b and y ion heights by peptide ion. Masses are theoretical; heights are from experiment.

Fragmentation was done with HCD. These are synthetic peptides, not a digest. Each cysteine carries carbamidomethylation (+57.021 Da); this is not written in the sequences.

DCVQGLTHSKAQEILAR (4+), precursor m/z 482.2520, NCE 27
```text
175.119: 107 [y1]
276.065: 392 [b2]
359.240: 107 [y3]
384.888: 71 [y10(3+)]
418.570: 71 [y11(3+)]
472.324: 36 [y4]
475.272: 357 [y13(3+)]
508.298: 107 [y9(2+)]
517.958: 428 [y14(3+)]
550.981: 999 [y15(3+)]
576.828: 143 [y10(2+)]
601.367: 143 [y5]
604.325: 107 [y16(3+)]
627.352: 178 [y11(2+)]
712.404: 500 [y13(2+)]
776.434: 71 [y14(2+)]
```

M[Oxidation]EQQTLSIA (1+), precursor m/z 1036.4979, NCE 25
```text
277.085: 197 [b2]
405.144: 453 [b3]
504.303: 23 [y5]
533.202: 837 [b4]
632.361: 139 [y6]
634.250: 848 [b5]
747.334: 999 [b6]
760.420: 70 [y7]
834.366: 569 [b7]
947.450: 395 [b8]
```

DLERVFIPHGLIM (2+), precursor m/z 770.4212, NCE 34
```text
263.142: 50 [y2]
380.703: 20 [b6(2+)]
437.245: 40 [b7(2+)]
485.771: 60 [b8(2+)]
514.262: 20 [b4]
554.301: 310 [b9(2+)]
570.307: 30 [y5]
582.812: 999 [b10(2+)]
613.330: 20 [b5]
639.354: 360 [b11(2+)]
667.360: 110 [y6]
695.896: 90 [b12(2+)]
760.399: 110 [b6]
873.483: 519 [b7]
970.536: 20 [b8]
1107.595: 50 [b9]
1164.616: 10 [b10]
```

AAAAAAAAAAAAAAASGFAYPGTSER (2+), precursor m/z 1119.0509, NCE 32
```text
175.119: 430 [y1]
356.193: 260 [b5]
427.230: 669 [b6]
498.267: 779 [b7]
569.304: 829 [b8]
640.341: 749 [b9]
646.315: 999 [y6]
711.378: 839 [b10]
782.416: 689 [b11]
809.379: 450 [y7]
853.453: 320 [b12]
924.490: 260 [b13]
1084.506: 519 [y10]
1171.538: 529 [y11]
1242.575: 559 [y12]
1313.612: 400 [y13]
1384.649: 370 [y14]
1455.686: 669 [y15]
1526.723: 569 [y16]
1597.760: 430 [y17]
```

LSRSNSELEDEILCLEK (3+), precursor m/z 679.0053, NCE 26
```text
147.113: 130 [y1]
201.123: 30 [b2]
276.155: 110 [y2]
331.681: 10 [y5(2+)]
357.224: 30 [b3]
387.691: 170 [b7(2+)]
388.223: 30 [y6(2+)]
389.239: 130 [y3]
444.233: 150 [b8(2+)]
508.754: 100 [b9(2+)]
510.258: 10 [y8(2+)]
549.270: 559 [y4]
558.299: 70 [b5]
566.267: 250 [b10(2+)]
574.779: 10 [y9(2+)]
630.789: 280 [b11(2+)]
645.331: 120 [b6]
662.354: 929 [y5]
687.331: 70 [b12(2+)]
743.873: 10 [b13(2+)]
774.374: 999 [b7]
775.438: 430 [y6]
887.458: 450 [b8]
904.481: 230 [y7]
961.462: 20 [y16(2+)]
1016.501: 210 [b9]
1019.508: 669 [y8]
1131.528: 140 [b10]
1148.550: 340 [y9]
1260.570: 220 [b11]
1373.654: 50 [b12]
1486.738: 20 [b13]
```

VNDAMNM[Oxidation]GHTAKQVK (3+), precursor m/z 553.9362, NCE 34
```text
147.113: 330 [y1]
214.119: 569 [b2]
246.181: 360 [y2]
329.146: 350 [b3]
337.713: 20 [y6(2+)]
374.240: 200 [y3]
400.183: 50 [b4]
406.243: 60 [y7(2+)]
434.754: 70 [y8(2+)]
502.335: 160 [y4]
508.271: 160 [y9(2+)]
565.293: 659 [y10(2+)]
573.372: 200 [y5]
630.813: 929 [y11(2+)]
666.332: 709 [y12(2+)]
674.420: 310 [y6]
707.814: 90 [b13(2+)]
723.845: 999 [y13(2+)]
780.867: 839 [y14(2+)]
811.478: 130 [y7]
868.500: 340 [y8]
1015.535: 70 [y9]
1129.578: 110 [y10]
1260.619: 20 [y11]
```